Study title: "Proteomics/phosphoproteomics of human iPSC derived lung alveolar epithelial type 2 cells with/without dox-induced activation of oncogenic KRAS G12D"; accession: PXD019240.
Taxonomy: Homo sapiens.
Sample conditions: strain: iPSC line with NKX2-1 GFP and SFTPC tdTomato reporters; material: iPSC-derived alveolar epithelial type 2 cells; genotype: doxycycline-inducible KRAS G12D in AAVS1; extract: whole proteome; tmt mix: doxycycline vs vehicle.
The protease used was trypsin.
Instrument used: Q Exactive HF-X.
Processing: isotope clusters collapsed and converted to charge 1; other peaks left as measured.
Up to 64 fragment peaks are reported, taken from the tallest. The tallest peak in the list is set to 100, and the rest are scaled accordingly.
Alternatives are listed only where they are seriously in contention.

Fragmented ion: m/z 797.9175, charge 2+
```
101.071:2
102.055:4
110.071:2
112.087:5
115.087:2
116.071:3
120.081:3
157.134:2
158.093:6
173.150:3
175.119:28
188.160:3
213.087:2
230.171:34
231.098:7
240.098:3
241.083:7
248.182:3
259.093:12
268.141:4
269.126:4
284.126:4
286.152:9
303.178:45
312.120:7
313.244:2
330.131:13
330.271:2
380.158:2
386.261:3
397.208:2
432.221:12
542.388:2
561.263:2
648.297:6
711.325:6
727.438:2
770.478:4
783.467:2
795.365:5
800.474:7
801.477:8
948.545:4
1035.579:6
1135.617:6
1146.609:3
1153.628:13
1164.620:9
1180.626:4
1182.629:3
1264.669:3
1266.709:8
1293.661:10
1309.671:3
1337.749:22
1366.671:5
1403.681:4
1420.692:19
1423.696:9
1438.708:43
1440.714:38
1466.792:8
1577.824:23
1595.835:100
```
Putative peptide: EEAIK(tmt)FSEEQR
Chance of being right: 0.99
Elemental formula: C66[13C]4H112N17[15N]O24
Precursor mass error: +0.2 ppm
Intensity explained: 35%
Species: Homo sapiens
Precursor neutral mass: 1593.820 Da
Matched peaks: 175.119 y1; 303.178 y2; 432.221 y3; 561.263 y4; 648.297 y5; 795.365 y6; 259.093 b2; 330.131 b3; 800.474 b5; 158.093 y1-NH3; 286.152 y2-NH3; 241.083 b2-H2O; 312.120 b3-H2O; 1403.681 b10-NH3; 102.055 a1; 231.098 a2; 542.388 internal AIK(tmt); 101.071 Imm-Q; 112.087 Imm-R-NH3; 120.081 Imm-F; 230.171 intact tag